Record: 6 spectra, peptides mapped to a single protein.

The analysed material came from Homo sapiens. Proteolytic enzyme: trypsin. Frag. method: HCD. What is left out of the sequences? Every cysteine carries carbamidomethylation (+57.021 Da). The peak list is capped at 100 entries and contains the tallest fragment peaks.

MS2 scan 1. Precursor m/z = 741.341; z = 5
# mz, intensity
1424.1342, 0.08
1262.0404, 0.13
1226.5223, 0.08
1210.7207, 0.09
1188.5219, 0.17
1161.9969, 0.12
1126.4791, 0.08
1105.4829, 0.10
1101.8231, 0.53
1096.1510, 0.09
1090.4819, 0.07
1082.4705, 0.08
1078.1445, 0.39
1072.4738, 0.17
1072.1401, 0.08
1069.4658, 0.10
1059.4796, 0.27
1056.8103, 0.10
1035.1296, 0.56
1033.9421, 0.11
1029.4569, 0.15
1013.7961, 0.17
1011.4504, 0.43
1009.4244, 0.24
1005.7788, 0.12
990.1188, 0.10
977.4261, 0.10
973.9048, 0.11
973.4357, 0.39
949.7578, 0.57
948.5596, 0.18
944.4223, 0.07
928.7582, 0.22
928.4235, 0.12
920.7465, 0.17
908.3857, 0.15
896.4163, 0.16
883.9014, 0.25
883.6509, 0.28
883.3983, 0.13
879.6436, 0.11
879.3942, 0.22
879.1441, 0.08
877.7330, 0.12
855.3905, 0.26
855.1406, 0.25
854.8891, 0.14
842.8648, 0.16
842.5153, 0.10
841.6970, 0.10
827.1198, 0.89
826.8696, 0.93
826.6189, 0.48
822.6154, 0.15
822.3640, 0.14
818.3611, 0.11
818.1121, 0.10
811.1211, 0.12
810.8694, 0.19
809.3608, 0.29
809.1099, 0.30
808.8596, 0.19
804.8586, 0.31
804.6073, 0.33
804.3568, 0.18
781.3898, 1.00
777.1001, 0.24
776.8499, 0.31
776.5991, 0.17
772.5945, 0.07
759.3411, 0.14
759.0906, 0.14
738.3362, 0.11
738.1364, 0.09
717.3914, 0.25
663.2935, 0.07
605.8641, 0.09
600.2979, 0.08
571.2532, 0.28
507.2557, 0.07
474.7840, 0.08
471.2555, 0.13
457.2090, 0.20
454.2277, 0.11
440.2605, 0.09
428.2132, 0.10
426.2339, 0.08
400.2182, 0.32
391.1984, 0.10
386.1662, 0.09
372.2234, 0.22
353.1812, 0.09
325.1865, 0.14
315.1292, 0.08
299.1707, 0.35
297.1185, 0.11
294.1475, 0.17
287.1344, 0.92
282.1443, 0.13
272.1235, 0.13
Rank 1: TANLAEANASEEDKIKAMMSQSGHEYDPINYM[+15.9949]K, near certain, 99%
What each peak is: 272.1235 (int. AEA) | 287.1344 (b3) | 294.1475 (y2) | 297.1185 (int. EAN-H2O) | 299.1707 (int. ANL) | 315.1292 (int. EAN) | 325.1865 (int. PIN) | 372.2234 (a4) | 386.1662 (int. AEAN) | 391.1984 (y6++) | 400.2182 (b4) | 428.2132 (int. NLAE) | 454.2277 (b5-NH3) | 457.2090 (y3) | 471.2555 (b5) | 507.2557 (y4-CH4SO) | 571.2532 (y4) | 600.2979 (b6) | 663.2935 (y10++) | 717.3914 (y6-CH4SO) | 781.3898 (y6) | 810.8694 (y14-CH4SO++) | 842.8648 (y14++) | 877.7330 (y22+++) | 879.3942 (y7-NH3) | 896.4163 (y7) | 908.3857 (y15++) | 920.7465 (y23+++) | 949.7578 (y24+++) | 973.4357 (y25+++) | 973.9048 (y16++) | 977.4261 (y17-CH4SO++) | 1009.4244 (y17++) | 1011.4504 (y26+++) | 1035.1296 (y27+++) | 1059.4796 (y8) | 1078.1445 (y28+++) | 1101.8231 (y29+++) | 1188.5219 (y9) | 1424.1342 (y24++)

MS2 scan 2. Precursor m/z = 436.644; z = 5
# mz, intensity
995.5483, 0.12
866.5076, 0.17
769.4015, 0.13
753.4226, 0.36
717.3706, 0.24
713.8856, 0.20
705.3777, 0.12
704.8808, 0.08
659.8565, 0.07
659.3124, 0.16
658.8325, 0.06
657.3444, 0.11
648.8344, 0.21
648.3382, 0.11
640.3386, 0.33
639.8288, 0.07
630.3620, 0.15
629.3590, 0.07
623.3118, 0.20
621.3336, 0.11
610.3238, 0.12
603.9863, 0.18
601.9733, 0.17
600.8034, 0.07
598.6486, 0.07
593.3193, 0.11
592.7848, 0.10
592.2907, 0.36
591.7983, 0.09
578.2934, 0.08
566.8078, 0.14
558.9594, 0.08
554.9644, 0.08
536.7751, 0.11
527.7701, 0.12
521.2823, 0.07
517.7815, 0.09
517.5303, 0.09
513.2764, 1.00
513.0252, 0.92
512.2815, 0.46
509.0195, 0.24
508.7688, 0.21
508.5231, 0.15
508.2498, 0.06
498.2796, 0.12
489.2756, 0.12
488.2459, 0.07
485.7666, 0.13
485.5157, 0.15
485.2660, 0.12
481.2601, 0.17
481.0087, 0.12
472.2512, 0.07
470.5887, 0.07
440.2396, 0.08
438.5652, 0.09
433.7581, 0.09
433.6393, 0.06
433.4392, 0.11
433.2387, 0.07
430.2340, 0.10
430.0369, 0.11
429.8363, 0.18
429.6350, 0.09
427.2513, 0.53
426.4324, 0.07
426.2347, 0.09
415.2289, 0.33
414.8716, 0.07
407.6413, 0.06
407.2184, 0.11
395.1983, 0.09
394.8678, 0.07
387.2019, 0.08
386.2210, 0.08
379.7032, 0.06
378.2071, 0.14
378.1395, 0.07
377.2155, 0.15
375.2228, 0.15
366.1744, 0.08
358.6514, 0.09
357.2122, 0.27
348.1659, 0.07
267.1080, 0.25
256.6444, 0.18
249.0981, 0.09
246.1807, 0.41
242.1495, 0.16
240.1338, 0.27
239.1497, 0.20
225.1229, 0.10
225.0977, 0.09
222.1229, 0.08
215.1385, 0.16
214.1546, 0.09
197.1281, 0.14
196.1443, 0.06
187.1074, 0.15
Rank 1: IQKFTKDVSHEIIQHEVK, near certain, 99%
What each peak is: 214.1546 (a2) | 225.1229 (b2-NH3) | 242.1495 (b2) | 246.1807 (y2) | 256.6444 (y4++) | 348.1659 (int. HEV-H2O) | 357.2122 (y3-H2O) | 366.1744 (int. HEV) | 375.2228 (y3) | 377.2155 (y6++) | 378.2071 (y9+++) | 407.2184 (y10+++) | 433.2387 (precursor-NH3^5) | 433.4392 (precursor-NH3^5 iso1) | 433.6393 (precursor-NH3^5 iso2) | 433.7581 (y7++) | 438.5652 (b11+++) | 440.2396 (y11+++) | 489.2756 (y8-H2O++) | 498.2796 (y8++) | 508.2498 (int. IQHE) | 512.2815 (y4) | 521.2823 (y13+++) | 554.9644 (y14+++) | 566.8078 (y9++) | 603.9863 (y15+++) | 610.3238 (y10++) | 623.3118 (y5-NH3) | 640.3386 (y5) | 648.3382 (b11-H2O++) | 648.8344 (b11-NH3++) | 657.3444 (b11++) | 659.8565 (y11++) | 704.8808 (b12-H2O++) | 705.3777 (b12-NH3++) | 713.8856 (b12++) | 717.3706 (y12++) | 753.4226 (y6) | 866.5076 (y7) | 995.5483 (y8)

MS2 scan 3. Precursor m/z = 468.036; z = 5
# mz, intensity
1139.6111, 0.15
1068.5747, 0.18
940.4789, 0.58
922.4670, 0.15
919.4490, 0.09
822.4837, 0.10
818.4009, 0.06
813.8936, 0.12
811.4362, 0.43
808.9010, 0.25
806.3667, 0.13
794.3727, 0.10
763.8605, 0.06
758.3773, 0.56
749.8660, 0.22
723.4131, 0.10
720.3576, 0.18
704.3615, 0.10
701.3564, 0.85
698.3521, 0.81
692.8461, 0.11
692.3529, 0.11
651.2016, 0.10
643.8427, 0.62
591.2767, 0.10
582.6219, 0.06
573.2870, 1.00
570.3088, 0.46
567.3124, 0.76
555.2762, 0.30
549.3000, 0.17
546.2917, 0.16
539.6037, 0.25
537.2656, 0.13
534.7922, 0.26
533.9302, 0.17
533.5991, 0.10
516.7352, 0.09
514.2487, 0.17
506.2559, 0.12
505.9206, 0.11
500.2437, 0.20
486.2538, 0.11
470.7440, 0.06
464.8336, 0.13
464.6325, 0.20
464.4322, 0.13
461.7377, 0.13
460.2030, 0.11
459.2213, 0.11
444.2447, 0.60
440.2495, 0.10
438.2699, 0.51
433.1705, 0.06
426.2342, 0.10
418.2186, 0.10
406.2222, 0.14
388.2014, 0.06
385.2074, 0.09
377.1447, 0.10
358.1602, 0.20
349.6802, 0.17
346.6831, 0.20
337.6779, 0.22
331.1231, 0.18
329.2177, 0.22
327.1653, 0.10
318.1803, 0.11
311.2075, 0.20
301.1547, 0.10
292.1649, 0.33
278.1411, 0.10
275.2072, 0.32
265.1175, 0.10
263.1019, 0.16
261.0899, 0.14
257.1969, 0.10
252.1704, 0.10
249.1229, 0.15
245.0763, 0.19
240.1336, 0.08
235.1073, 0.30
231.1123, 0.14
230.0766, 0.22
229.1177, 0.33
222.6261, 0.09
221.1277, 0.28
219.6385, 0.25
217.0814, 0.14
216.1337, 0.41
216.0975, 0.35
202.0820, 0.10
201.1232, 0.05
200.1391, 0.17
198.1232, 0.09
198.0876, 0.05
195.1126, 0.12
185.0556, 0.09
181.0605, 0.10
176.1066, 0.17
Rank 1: SKLDEFTNDFAKELMEYKK, near certain, 99%
What each peak is: 198.0876 (int. TN-H2O) | 198.1232 (b2-H2O) | 200.1391 (int. AK) | 201.1232 (int. LD-CO) | 202.0820 (int. ND-CO) | 216.0975 (int. TN) | 216.1337 (b2) | 217.0814 (int. DE-CO) | 219.6385 (y3++) | 221.1277 (int. FT-CO) | 222.6261 (b4++) | 229.1177 (int. LD) | 230.0766 (int. ND) | 231.1123 (int. FT-H2O) | 235.1073 (int. DF-CO) | 245.0763 (int. DE) | 249.1229 (int. FT) | 257.1969 (y2-H2O) | 261.0899 (int. ME) | 263.1019 (int. DF) | 275.2072 (y2) | 278.1411 (b5-H2O++) | 292.1649 (int. YK) | 311.2075 (b3-H2O) | 329.2177 (b3) | 331.1231 (int. TND) | 349.6802 (y5++) | 358.1602 (int. LDE) | 377.1447 (int. NDF) | 406.2222 (y6++) | 426.2342 (b4-H2O) | 438.2699 (y3) | 444.2447 (b4) | 459.2213 (b8-H2O++) | 461.7377 (y7-H2O++) | 464.4322 (precursor-H2O^5) | 464.6325 (precursor-NH3^5) | 464.8336 (precursor-NH3^5 iso1) | 470.7440 (y7++) | 486.2538 (int. KLDE) | 505.9206 (y12+++) | 506.2559 (y12+++ iso1) | 516.7352 (b9-H2O++) | 534.7922 (y8++) | 539.6037 (y13+++) | 549.3000 (y4-H2O) | 555.2762 (b5-H2O) | 567.3124 (y4) | 570.3088 (y9++) | 573.2870 (b5) | 643.8427 (y10++) | 692.3529 (y11-H2O++) | 692.8461 (y11-NH3++) | 698.3521 (y5) | 701.3564 (y11++) | 720.3576 (b6) | 749.8660 (y12-NH3++) | 758.3773 (y12++) | 808.9010 (y13++) | 811.4362 (y6) | 922.4670 (y7-H2O) | 940.4789 (y7) | 1068.5747 (y8) | 1139.6111 (y9)

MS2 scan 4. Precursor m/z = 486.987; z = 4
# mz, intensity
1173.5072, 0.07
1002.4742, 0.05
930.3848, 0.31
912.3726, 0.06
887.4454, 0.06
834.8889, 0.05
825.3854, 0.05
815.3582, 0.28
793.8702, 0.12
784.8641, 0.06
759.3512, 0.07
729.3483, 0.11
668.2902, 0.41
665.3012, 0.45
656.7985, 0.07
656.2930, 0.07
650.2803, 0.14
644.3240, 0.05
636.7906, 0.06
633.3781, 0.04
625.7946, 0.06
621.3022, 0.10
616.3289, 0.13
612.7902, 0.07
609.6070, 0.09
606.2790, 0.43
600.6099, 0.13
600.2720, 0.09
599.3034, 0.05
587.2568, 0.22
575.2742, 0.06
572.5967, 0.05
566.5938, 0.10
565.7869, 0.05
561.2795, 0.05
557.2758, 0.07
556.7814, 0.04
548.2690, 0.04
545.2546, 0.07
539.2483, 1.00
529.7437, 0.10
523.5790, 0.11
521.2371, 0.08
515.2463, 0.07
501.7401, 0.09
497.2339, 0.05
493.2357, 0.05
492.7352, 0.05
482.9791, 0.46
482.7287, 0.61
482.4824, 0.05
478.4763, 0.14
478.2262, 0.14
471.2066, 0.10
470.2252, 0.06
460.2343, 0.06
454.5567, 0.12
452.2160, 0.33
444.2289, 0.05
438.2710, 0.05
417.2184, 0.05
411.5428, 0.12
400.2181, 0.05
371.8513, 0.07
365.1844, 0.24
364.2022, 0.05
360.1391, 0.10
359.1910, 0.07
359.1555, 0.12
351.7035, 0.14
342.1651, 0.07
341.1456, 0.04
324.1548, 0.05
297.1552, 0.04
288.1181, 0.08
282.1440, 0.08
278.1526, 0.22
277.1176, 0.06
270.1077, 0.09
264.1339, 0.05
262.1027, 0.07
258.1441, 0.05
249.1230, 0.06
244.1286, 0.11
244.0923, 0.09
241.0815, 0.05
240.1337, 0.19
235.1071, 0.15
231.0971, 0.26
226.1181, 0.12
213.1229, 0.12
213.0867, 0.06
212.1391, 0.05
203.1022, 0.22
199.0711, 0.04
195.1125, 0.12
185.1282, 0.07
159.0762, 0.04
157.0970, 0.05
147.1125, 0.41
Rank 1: KTEEKGVDKDFESSSMK, near certain, 99%
What each peak is: 147.1125 (y1) | 157.0970 (int. GV) | 203.1022 (int. TE-CO) | 212.1391 (b2-H2O) | 213.0867 (int. TE-H2O) | 213.1229 (b2-NH3) | 231.0971 (int. TE) | 244.0923 (int. SSS-H2O) | 244.1286 (int. DK) | 249.1230 (int. FE-CO) | 258.1441 (b7+++) | 262.1027 (int. SSS) | 277.1176 (int. FE) | 278.1526 (y2) | 342.1651 (b3-NH3) | 359.1555 (int. DKD) | 359.1910 (b3) | 360.1391 (int. TEE) | 365.1844 (y3) | 400.2181 (int. KGVD) | 444.2289 (b8++) | 452.2160 (y4) | 470.2252 (b4-H2O) | 471.2066 (b4-NH3) | 482.4824 (precursor-H2O++++) | 482.7287 (precursor-NH3++++) | 482.9791 (precursor-NH3++++ iso1) | 521.2371 (y5-H2O) | 529.7437 (y9++) | 539.2483 (y5) | 556.7814 (b10-H2O++) | 557.2758 (b10-NH3++) | 565.7869 (b10++) | 572.5967 (y15+++) | 587.2568 (y10++) | 599.3034 (b5-NH3) | 600.2720 (b16+++) | 600.6099 (b16+++ iso1) | 606.2790 (y16+++) | 616.3289 (b5) | 636.7906 (y11++) | 650.2803 (y6-H2O) | 656.2930 (y12-H2O++) | 656.7985 (y12-H2O++ iso1) | 665.3012 (y12++) | 668.2902 (y6) | 729.3483 (y13++) | 784.8641 (y14-H2O++) | 793.8702 (y14++) | 815.3582 (y7) | 825.3854 (b15-H2O++) | 887.4454 (b8) | 912.3726 (y8-H2O) | 930.3848 (y8) | 1173.5072 (y10)

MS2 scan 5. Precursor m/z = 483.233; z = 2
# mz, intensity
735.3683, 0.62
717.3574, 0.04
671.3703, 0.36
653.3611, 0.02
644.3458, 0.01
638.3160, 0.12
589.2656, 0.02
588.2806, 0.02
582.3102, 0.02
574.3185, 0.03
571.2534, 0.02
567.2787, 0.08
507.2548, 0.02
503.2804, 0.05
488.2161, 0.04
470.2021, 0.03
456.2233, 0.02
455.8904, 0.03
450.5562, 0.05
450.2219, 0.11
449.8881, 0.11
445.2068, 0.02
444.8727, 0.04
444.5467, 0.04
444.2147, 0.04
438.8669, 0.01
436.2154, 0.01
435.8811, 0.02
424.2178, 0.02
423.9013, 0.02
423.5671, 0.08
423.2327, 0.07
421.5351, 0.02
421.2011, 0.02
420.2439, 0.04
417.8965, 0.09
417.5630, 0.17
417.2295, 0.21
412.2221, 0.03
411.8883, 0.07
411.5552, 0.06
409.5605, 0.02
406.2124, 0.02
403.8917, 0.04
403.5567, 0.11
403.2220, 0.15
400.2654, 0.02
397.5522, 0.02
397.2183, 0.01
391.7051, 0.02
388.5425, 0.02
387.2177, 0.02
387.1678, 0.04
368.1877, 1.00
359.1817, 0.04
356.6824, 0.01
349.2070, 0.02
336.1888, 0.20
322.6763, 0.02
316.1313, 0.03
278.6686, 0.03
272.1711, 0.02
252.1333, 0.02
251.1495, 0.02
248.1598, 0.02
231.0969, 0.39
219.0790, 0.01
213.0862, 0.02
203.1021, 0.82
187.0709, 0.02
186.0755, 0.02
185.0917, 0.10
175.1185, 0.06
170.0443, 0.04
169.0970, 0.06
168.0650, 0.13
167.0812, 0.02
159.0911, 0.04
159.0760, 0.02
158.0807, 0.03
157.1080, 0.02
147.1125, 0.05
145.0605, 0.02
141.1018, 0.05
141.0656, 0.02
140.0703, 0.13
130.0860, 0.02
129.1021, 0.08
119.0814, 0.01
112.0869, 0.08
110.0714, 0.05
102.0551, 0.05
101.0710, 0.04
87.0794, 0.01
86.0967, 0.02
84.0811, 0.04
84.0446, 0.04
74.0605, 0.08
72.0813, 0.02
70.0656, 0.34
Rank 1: TEPAM[+15.9949]ATTK, near certain, 99%
What each peak is: 70.0656 (P immonium) | 74.0605 (a1) | 84.0446 (E-H2O immonium) | 84.0811 (K-NH3 immonium) | 102.0551 (E immonium) | 129.1021 (y1-H2O) | 130.0860 (y1-NH3) | 141.1018 (int. PA-CO) | 147.1125 (y1) | 169.0970 (int. PA) | 203.1021 (a2) | 213.0862 (b2-H2O) | 219.0790 (int. AM[+15.9949]) | 231.0969 (b2) | 248.1598 (y2) | 316.1313 (int. PAM[+15.9949]) | 336.1888 (y7-CH4SO++) | 349.2070 (y3) | 359.1817 (y7-H2O++) | 368.1877 (y7++) | 387.1678 (int. PAM[+15.9949]A) | 403.2220 (y4-NH3) | 420.2439 (y4) | 488.2161 (int. PAM[+15.9949]AT) | 503.2804 (y5-CH4SO) | 567.2787 (y5) | 574.3185 (y6-CH4SO) | 589.2656 (int. PAM[+15.9949]ATT) | 638.3160 (y6) | 671.3703 (y7-CH4SO) | 717.3574 (y7-H2O) | 735.3683 (y7)

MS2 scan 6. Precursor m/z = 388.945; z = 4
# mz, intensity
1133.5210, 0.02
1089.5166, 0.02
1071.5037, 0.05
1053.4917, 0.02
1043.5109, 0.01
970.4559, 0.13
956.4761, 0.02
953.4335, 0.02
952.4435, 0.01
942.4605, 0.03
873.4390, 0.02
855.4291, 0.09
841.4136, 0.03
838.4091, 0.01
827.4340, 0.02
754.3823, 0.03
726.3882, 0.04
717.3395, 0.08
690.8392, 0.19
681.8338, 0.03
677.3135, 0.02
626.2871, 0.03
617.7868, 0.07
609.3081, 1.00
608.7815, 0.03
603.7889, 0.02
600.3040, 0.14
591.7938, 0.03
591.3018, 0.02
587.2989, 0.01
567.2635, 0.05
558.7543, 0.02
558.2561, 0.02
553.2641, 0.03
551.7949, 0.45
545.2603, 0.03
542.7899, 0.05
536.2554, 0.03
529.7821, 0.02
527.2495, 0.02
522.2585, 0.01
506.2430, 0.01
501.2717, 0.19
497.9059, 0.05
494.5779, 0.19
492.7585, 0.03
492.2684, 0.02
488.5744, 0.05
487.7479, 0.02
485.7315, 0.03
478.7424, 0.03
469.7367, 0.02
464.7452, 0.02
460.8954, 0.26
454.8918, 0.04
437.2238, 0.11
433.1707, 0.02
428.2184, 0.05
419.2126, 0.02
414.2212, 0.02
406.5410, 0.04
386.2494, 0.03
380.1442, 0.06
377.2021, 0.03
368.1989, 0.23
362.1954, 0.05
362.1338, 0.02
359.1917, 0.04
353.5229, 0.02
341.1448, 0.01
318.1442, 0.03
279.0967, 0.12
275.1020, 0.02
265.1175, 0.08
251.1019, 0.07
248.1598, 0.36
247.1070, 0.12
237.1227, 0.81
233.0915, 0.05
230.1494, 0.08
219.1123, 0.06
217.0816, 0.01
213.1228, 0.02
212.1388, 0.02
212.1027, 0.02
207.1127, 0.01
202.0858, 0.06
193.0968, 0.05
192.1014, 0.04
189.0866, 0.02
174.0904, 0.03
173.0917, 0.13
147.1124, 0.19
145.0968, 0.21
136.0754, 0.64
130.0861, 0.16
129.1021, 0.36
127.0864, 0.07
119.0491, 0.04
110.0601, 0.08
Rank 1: ATYDTKRPNEETK, near certain, 99%
What each peak is: 129.1021 (y1-H2O) | 130.0861 (y1-NH3) | 136.0754 (Y immonium) | 145.0968 (a2) | 147.1124 (y1) | 173.0917 (b2) | 189.0866 (int. DT-CO) | 212.1027 (int. PN) | 217.0816 (int. DT) | 230.1494 (y2-H2O) | 237.1227 (int. TY-CO) | 247.1070 (int. TY-H2O) | 248.1598 (y2) | 251.1019 (int. YD-CO) | 265.1175 (int. TY) | 279.0967 (int. YD) | 318.1442 (b3-H2O) | 341.1448 (int. PNE) | 359.1917 (y3-H2O) | 362.1338 (int. TYD-H2O) | 368.1989 (y9+++) | 377.2021 (y3) | 380.1442 (int. TYD) | 386.2494 (int. TKR) | 406.5410 (y10+++) | 428.2184 (y7-H2O++) | 433.1707 (b4-H2O) | 437.2238 (y7++) | 460.8954 (y11+++) | 492.2684 (y8-H2O++) | 492.7585 (y8-NH3++) | 494.5779 (y12+++) | 501.2717 (y8++) | 506.2430 (y4) | 542.7899 (y9-H2O++) | 551.7949 (y9++) | 600.3040 (y10-H2O++) | 609.3081 (y10++) | 681.8338 (y11-H2O++) | 690.8392 (y11++) | 717.3395 (y6) | 855.4291 (y7-H2O) | 873.4390 (y7)

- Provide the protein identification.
  E3 ubiquitin-protein ligase RBBP6 (RBBP6, Q7Z6E9).